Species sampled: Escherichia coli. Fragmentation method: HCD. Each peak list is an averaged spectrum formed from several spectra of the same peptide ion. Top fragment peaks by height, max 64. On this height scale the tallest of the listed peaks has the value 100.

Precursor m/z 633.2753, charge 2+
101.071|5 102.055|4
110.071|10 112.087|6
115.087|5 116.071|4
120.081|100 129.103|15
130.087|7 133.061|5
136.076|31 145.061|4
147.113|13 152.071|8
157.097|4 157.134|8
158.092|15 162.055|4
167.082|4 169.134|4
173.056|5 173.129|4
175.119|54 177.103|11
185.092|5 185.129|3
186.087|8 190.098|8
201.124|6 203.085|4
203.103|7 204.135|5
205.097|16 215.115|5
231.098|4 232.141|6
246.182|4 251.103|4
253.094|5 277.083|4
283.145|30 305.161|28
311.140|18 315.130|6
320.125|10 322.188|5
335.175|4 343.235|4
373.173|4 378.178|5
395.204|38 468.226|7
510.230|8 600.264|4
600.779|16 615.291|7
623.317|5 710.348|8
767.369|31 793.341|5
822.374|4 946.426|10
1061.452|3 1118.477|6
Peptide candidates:
#1 FGDY(+15.99)GSIDYGR (prob. 0.99)
Chemical formula: C56H76N14O20
Theoretical neutral mass: 1264.5360 Da
Matched intensity: 57%
Bond coverage: 10 of 10
From protein: Putative outer membrane porin protein NmpC (nmpC, P21420)
Location: 107-117
Species: Escherichia coli
Order not fixed by the main ion series: none
Ion assignments: 175.119 [y1]; 232.141 [y2]; 395.204 [y3]; 510.230 [y4]; 623.317 [y5]; 710.348 [y6]; 767.369 [y7]; 946.426 [y8]; 1061.452 [y9]; 1118.477 [y10]; 205.097 [b2]; 320.125 [b3]; 158.092 [y1-NH3]; 215.115 [y2-NH3]; 378.178 [y3-NH3]; 177.103 [a2]; 145.061 [int. GS]; 173.056 [int. GD]; 173.129 [int. SI-CO]; 201.124 [int. SI]; 373.173 [int. GSID]; 112.087 [immonium R-NH3]; 120.081 [immonium F]; 136.076 [immonium Y]